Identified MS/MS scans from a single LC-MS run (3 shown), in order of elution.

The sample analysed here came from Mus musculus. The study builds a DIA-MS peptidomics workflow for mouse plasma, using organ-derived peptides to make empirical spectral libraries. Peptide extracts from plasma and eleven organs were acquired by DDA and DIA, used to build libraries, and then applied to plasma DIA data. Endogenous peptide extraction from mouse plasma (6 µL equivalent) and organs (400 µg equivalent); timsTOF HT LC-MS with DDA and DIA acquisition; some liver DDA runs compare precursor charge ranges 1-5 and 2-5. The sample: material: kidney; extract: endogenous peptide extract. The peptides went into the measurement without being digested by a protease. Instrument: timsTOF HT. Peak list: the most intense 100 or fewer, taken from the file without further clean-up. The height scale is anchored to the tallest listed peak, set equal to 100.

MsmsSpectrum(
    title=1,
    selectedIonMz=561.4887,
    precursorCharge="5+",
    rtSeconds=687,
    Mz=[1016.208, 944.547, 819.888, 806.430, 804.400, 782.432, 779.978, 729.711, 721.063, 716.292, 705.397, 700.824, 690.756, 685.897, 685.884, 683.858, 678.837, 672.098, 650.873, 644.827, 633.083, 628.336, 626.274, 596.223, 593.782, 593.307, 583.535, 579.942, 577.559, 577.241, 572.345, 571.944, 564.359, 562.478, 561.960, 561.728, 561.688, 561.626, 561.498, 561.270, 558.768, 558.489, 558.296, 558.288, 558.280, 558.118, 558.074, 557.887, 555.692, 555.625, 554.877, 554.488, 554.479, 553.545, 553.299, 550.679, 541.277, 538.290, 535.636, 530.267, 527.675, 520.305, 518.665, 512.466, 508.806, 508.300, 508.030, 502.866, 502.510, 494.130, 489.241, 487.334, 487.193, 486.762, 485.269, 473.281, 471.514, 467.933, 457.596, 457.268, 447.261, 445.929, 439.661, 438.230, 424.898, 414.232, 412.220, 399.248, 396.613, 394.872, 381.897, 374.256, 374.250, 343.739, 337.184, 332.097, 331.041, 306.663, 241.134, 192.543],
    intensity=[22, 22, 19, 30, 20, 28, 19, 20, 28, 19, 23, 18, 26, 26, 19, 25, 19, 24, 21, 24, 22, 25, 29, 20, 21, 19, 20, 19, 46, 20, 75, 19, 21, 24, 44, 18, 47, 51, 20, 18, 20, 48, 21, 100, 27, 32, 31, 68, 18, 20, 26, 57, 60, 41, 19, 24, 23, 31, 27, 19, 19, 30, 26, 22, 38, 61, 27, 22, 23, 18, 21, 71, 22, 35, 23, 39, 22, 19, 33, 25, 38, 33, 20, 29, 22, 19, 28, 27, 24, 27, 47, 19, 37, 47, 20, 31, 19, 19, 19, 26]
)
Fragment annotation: 374.25 = y3 +KAR; 487.33 = y4 +L; 343.74 = y6(2+) +AK; 944.55 = y8 +EE; 508.30 = y9(2+) +A; 572.35 = y10(2+) +K; 381.90 = y10(3+); 457.27 = y12(3+) +PE; 806.43 = y21(3+); 399.25 = y7-H2O(2+); 626.27 = b5-H2O; 557.89 = p-H2O(5+); 558.07 = p-NH3(5+); 508.81 = y9(2+)+i; 558.28 = p-NH3(5+)+i
Hits: {"EEQKEMEDKVTSPEKAEEAKLKAR": "90%"}
Formula: C117H199N33O44S; Bonds covered: 8 of 23

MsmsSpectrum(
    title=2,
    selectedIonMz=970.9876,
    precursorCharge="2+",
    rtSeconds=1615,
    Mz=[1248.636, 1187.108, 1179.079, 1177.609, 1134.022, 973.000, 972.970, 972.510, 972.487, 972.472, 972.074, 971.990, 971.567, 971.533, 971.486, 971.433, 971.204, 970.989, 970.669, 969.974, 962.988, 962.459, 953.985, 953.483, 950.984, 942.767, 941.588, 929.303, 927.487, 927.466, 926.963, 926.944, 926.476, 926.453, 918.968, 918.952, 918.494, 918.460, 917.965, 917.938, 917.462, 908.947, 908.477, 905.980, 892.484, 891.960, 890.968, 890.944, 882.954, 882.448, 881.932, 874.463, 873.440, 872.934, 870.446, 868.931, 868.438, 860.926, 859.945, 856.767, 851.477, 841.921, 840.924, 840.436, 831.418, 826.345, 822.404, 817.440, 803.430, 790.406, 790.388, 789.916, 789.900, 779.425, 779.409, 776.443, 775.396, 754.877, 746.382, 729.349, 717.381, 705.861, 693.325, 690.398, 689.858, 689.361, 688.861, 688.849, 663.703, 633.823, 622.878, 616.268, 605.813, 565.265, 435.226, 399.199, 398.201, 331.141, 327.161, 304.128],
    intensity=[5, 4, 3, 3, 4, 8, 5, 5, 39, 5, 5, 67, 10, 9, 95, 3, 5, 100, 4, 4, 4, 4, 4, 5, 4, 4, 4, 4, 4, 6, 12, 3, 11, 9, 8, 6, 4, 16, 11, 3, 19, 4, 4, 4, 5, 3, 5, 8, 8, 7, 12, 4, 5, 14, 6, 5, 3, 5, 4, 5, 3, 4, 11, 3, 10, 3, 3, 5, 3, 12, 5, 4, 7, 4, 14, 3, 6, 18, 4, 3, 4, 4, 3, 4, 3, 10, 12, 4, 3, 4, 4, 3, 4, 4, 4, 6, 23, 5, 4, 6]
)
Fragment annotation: 565.27 = y6; 693.33 = y7 +Q; 327.16 = b4; 398.20 = b5 +A; 779.41 = b8 +PRQ; 1177.61 = b12; 1248.64 = b13 +A; 688.86 = b14(2+) +Q; 789.90 = b16(2+) +MA; 840.44 = b17(2+) +T; 890.94 = b18(2+) +T; 926.45 = b19(2+) +A; 870.45 = y18-NH3(2+); 831.42 = b17-H2O(2+); 881.93 = b18-H2O(2+); 882.45 = b18-NH3(2+); 917.46 = b19-H2O(2+); 917.94 = b19-NH3(2+); 962.46 = p-NH3(2+); 304.13 = int(MAT); 331.14 = int(MAQ); 689.36 = b14(2+)+i; 689.86 = b14(2+)+2i; 790.41 = b16(2+)+i; 882.95 = b18-NH3(2+)+i; 917.97 = b19-H2O(2+)+i; 918.46 = b19-H2O(2+)+2i; 918.97 = b19-H2O(2+)+3i
Hits: {"SPAAAPRQPGLMAQMATTAA": "99%"}
Formula: C81H137N25O26S2; Bonds covered: 10 of 19

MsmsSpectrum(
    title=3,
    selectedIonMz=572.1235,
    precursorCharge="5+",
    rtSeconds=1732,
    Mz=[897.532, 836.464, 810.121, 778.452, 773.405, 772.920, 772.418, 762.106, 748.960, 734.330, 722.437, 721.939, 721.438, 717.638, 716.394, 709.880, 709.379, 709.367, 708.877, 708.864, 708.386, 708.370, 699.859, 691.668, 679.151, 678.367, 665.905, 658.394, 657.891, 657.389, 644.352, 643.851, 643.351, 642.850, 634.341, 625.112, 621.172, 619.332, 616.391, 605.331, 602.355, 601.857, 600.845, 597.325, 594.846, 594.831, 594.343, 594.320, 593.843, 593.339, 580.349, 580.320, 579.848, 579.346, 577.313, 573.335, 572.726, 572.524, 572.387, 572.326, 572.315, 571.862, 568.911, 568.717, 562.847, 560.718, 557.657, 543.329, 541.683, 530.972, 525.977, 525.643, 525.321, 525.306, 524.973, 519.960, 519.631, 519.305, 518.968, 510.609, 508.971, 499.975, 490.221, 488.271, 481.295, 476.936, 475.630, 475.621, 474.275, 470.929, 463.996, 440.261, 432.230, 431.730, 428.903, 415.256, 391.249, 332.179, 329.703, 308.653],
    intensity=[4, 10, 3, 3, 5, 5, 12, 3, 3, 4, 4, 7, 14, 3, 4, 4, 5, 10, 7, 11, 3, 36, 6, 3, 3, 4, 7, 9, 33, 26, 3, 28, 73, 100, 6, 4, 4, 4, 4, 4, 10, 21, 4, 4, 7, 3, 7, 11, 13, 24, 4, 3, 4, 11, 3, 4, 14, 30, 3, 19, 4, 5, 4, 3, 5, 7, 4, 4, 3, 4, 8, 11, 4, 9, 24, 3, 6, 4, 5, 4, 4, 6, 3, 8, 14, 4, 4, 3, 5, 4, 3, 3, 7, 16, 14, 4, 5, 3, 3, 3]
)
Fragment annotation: 490.22 = y4; 716.39 = y6 +IL; 594.32 = y10(2+); 642.85 = y11(2+) +P; 428.90 = y11(3+); 708.37 = y12(2+) +M; 772.42 = y13(2+) +K; 836.46 = y14(2+) +K; 577.31 = b5; 431.73 = b7(2+) +ER; 488.27 = b8(2+) +I; 593.34 = b10(2+) +PL; 657.39 = b11(2+) +K; 721.44 = b12(2+) +K; 481.30 = b12(3+); 524.97 = b13(3+) +M; 634.34 = y11-NH3(2+); 699.86 = y12-NH3(2+); 568.72 = p-NH3(5+); 440.26 = int(PSVR); 432.23 = b7(2+)+i; 525.31 = b13(3+)+i; 525.64 = b13(3+)+2i; 525.98 = b13(3+)+3i; 593.84 = b10(2+)+i; 594.34 = b10(2+)+2i; 594.85 = b10(2+)+3i; 643.35 = y11(2+)+i; 643.85 = y11(2+)+2i; 644.35 = y11(2+)+3i; 657.89 = b11(2+)+i; 658.39 = b11(2+)+2i; 708.88 = y12(2+)+i; 709.38 = y12(2+)+2i; 709.88 = y12(2+)+3i; 721.94 = b12(2+)+i; 722.44 = b12(2+)+2i; 772.92 = y13(2+)+i
Hits: {"RTATFERIPLKKMPSVREILEERG": "90%"}
Formula: C125H214N38O36S; Bonds covered: 10 of 23